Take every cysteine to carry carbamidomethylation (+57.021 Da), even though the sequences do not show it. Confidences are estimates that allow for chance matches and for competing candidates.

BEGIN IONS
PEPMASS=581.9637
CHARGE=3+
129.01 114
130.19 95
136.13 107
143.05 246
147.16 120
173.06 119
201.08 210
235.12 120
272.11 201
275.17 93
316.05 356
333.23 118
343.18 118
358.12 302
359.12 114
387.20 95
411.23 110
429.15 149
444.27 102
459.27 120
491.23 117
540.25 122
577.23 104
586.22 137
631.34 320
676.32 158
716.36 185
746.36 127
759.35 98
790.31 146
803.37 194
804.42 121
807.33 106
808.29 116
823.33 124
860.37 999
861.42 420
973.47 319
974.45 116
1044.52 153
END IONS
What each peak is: 147.16: y1; 275.17: y2; 459.27: y4; 631.34: y6; 316.05: y6++; 746.36: y7; 803.37: y8; 860.37: y9; 973.47: y10; 1044.52: y11; 143.05: b2; 272.11: b3; 343.18: b4; 586.22: b13++; 790.31: b17-H2O++; 804.42: y8 13C; 861.42: y9 13C; 974.45: y10 13C
Matches:
* AAEAIDEALGGN(deam)GDALKK (0.99)
Modifications: deamidation on N12 | Calculated monoisotopic mass: 1742.8687 Da | Organism: Trichodesmium erythraeum | Order taken from the database: I5-E7, A15-L16

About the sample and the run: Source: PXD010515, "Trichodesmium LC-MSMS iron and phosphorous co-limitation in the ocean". The sample was obtained from Trichodesmium erythraeum IMS101. Sample details: strain: IMS101. Enzyme used for proteolysis: trypsin. These spectra were measured on Orbitrap Fusion. Fragment m/z values are accurate only to about 0.5.